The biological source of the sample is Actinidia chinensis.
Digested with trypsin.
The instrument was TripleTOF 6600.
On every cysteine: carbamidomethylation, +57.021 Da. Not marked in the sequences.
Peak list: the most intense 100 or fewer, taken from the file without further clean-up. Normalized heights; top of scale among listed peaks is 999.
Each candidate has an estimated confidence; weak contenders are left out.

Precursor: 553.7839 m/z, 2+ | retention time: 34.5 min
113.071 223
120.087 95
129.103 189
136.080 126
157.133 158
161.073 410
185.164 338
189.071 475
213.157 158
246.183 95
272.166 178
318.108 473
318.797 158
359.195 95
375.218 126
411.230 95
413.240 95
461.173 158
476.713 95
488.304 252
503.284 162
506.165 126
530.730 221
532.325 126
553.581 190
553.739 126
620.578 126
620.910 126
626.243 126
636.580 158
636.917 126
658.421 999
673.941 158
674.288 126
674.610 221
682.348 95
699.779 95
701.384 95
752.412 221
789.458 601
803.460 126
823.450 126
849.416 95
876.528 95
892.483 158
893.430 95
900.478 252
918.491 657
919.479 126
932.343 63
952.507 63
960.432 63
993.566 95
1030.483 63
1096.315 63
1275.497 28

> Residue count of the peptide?
10 residues long.

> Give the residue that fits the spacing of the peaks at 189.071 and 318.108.
Here the gap is 129.037, a match for glutamate (E) with its residue mass of 129.043.

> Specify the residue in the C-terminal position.
K = lysine.

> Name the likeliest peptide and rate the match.
GMEMGLLEVK
Confidence: 99%
Lower-ranked matches: nothing close

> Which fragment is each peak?
y2 +VK	246.183
y3 +E	375.218
y4 +L	488.304
y6 +GL	658.421
y7 +M	789.458
y8 +E	918.491
b2 +GM	189.071
b3 +E	318.108
b5 +MG	506.165
b9	960.432
y1-H2O	129.103
y8-H2O	900.478
a2	161.073
int(GLLE)	413.240

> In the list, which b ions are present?
b2, b3, b5 and b9.